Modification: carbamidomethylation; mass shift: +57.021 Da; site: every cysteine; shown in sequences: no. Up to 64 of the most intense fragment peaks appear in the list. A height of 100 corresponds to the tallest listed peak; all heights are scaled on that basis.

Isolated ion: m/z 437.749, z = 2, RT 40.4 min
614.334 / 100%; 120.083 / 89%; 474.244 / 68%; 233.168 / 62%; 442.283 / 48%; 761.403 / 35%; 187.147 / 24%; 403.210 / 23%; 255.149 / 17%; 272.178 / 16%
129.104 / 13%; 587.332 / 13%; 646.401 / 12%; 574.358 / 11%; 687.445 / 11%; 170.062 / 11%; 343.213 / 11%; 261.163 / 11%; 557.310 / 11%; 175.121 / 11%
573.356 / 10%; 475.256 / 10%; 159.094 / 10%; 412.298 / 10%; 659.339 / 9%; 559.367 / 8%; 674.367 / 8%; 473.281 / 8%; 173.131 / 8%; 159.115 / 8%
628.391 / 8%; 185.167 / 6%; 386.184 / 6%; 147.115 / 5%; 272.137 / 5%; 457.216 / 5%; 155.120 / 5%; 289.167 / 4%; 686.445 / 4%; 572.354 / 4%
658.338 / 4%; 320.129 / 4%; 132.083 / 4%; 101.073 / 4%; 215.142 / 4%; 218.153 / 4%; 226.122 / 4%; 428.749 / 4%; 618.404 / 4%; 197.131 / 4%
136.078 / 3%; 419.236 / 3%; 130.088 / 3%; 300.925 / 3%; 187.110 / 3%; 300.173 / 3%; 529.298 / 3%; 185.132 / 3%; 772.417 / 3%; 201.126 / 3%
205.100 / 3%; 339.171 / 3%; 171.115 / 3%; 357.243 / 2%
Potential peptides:
#1 LFGDVAPR | high
Molecular formula: C40H63N11O11
Matched intensity: 52%
Bond coverage: 7 of 7
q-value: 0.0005
Taxon: Carnobacterium divergens
Precursor neutral mass: 873.483 Da
Residues the ladder does not order: none
Labelled peaks:
614.334 / 100% <y6>; 120.083 / 89% <imm F>; 474.244 / 68% <n/a>; 233.168 / 62% <a2>; 442.283 / 48% <y4>; 761.403 / 35% <y7>; 187.147 / 24% <n/a>; 403.210 / 23% <n/a>; 255.149 / 17% <y2-17>; 272.178 / 16% <y2>
129.104 / 13% <n/a>; 587.332 / 13% <n/a>; 646.401 / 12% <n/a>; 574.358 / 11% <n/a>; 687.445 / 11% <n/a>; 170.062 / 11% <n/a>; 343.213 / 11% <y3>; 261.163 / 11% <b2>; 557.310 / 11% <y5>; 175.121 / 11% <y1>
573.356 / 10% <n/a>; 475.256 / 10% <n/a>; 159.094 / 10% <n/a>; 412.298 / 10% <n/a>; 659.339 / 9% <n/a>; 559.367 / 8% <n/a>; 674.367 / 8% <n/a>; 473.281 / 8% <n/a>; 173.131 / 8% <n/a>; 159.115 / 8% <n/a>
628.391 / 8% <n/a>; 185.167 / 6% <n/a>; 386.184 / 6% <n/a>; 147.115 / 5% <n/a>; 272.137 / 5% <n/a>; 457.216 / 5% <n/a>; 155.120 / 5% <n/a>; 289.167 / 4% <n/a>; 686.445 / 4% <n/a>; 572.354 / 4% <n/a>
658.338 / 4% <n/a>; 320.129 / 4% <FGD internal>; 132.083 / 4% <n/a>; 101.073 / 4% <n/a>; 215.142 / 4% <n/a>; 218.153 / 4% <n/a>; 226.122 / 4% <n/a>; 428.749 / 4% <n/a>; 618.404 / 4% <n/a>; 197.131 / 4% <n/a>
136.078 / 3% <n/a>; 419.236 / 3% <n/a>; 130.088 / 3% <n/a>; 300.925 / 3% <n/a>; 187.110 / 3% <n/a>; 300.173 / 3% <b3-18>; 529.298 / 3% <n/a>; 185.132 / 3% <n/a>; 772.417 / 3% <n/a>; 201.126 / 3% <n/a>
205.100 / 3% <FG internal>; 339.171 / 3% <n/a>; 171.115 / 3% <VA internal>; 357.243 / 2% <n/a>

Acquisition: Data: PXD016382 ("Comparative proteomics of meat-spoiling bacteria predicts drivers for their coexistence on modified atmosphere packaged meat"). The sample: material: bacterial cells; medium: meat simulation medium; time: exponential growth phase. Proteolysis: trypsin. For these measurements the instrument was Q Exactive HF-X and fragmentation was done by HCD.